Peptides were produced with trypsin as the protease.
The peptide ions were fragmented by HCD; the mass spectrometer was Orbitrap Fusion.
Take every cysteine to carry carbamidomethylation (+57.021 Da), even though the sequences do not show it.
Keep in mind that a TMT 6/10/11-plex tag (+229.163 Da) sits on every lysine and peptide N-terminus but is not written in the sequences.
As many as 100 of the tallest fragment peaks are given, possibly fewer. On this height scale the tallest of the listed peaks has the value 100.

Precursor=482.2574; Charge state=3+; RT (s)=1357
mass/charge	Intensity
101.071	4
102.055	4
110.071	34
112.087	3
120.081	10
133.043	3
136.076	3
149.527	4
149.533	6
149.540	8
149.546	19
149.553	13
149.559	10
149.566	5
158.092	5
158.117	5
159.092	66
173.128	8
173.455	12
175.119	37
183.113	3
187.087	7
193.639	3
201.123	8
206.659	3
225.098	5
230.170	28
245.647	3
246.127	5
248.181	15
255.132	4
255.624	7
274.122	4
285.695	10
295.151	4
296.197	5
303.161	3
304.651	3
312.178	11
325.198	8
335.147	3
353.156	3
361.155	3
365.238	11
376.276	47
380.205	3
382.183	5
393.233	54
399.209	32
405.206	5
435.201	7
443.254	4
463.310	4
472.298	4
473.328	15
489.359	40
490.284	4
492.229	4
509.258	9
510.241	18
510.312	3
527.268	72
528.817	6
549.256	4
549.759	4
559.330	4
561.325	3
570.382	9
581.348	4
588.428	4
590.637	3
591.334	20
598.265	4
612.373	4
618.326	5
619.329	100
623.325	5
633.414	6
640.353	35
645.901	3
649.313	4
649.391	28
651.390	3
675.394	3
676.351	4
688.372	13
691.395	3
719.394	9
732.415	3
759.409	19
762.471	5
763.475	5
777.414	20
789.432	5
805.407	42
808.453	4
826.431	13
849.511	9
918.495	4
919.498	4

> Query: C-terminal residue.
That is arginine (R).

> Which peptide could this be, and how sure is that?
YPEWLQSHR (prob. 99%)

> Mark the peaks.
imm(Q) 101.071 | imm(E) 102.055 | imm(H) 110.071 | imm(R-NH3) 112.087 | imm(Y) 136.076 | y1-NH3 158.092 | imm(W) 159.092 | y1 175.119 | internal-SH 225.098 | cleaved tag 230.170 | y4-H2O 2+ 255.132 | y4-NH3 2+ 255.624 | y2-NH3 295.151 | y2 312.178 | internal-QSH-H2O 335.147 | internal-QSH 353.156 | a1 365.238 | y3-NH3 382.183 | b1 393.233 | y3 399.209 | y6-NH3 2+ 405.206 | b2 490.284 | y4-H2O 509.258 | y4-NH3 510.241 | y4 527.268 | a3 591.334 | b3 619.329 | y5-NH3 623.325 | y5 640.353 | a4 777.414 | b4 805.407 | y6 826.431 | b5 918.495 | b5 iso1 919.498